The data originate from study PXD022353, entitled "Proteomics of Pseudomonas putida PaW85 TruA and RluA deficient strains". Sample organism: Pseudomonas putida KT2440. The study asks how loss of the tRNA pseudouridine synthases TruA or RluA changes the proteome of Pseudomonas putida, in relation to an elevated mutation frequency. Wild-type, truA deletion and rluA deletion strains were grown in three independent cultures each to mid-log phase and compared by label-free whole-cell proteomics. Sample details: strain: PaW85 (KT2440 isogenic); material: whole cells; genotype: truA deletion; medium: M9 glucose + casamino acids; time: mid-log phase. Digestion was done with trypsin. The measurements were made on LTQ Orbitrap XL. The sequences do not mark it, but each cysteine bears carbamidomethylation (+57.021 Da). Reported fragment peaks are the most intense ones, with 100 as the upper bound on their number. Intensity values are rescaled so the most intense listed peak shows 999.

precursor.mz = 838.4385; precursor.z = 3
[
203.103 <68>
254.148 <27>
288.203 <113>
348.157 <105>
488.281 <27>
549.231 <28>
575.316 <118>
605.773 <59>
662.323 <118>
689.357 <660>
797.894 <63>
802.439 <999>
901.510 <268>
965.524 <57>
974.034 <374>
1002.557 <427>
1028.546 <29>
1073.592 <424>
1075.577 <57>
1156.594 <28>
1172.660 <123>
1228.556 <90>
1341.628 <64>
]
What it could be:
1) TTYSNPPTHGATIVATVLNSAELR: confident, 99%
Elemental formula: C109H177N31O37
Calculated monoisotopic mass: 2512.2922 Da
Explained intensity: 97%
Protein's organism: Pseudomonas putida
Residues the ladder does not order: Y3-N5, P6-T12, A21-E22, L23-R24
Identified fragments:
- b2, 203.103
- y2, 288.203
- b3-H2O, 348.157
- y4, 488.281
- b5-H2O, 549.231
- y5, 575.316
- b12-H2O²⁺, 605.773
- b13-H2O²⁺, 662.323
- y6, 689.357
- b16-H2O²⁺, 797.894
- y7, 802.439
- y8, 901.510
- y19-NH3²⁺, 965.524
- y19²⁺, 974.034
- y9, 1002.557
- y10, 1073.592
- y11, 1172.660
- b12, 1228.556
- b13, 1341.628